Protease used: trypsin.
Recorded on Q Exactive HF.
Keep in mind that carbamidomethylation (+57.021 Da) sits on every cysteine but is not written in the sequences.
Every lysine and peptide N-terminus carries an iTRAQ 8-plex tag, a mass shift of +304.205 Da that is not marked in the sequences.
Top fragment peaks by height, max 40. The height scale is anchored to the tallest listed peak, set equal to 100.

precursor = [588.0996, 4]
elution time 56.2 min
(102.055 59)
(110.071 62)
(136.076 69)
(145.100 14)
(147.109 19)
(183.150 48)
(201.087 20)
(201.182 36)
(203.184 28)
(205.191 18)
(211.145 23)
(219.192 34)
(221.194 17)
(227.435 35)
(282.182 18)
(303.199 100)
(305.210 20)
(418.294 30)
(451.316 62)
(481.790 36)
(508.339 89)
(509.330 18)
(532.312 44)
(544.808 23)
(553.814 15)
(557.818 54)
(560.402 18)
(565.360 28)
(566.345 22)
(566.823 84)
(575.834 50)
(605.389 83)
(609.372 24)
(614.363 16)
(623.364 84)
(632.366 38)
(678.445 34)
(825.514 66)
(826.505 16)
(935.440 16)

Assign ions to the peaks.
ion	m/z
imm. E	102.06
imm. H	110.07
internal-LP-CO	183.15
internal-AE	201.09
internal-LP	211.15
internal-PIA	282.18
y3²⁺	303.20
tag ion	305.21
b1	418.29
y1	451.32
b5²⁺	481.79
y2	508.34
b6²⁺	532.31
b2	565.36
b7-H2O²⁺	566.82
b7²⁺	575.83
y3	605.39
b8-H2O²⁺	623.36
b8²⁺	632.37
b3	678.45
b4	825.51

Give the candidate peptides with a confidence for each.
LFLFHTSLPIAEAPGK
Confidence in the match: firm
Next best: none close

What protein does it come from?
SEC24 homolog C, COPII coat complex component (SEC24C, A0A452DKU4), residues 662 to 677.

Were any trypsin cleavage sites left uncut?
No, none.

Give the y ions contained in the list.
y1, y2 and y3.

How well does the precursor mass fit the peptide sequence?
The theoretical value, m/z 588.1002, yields a relative error of -1.0 ppm.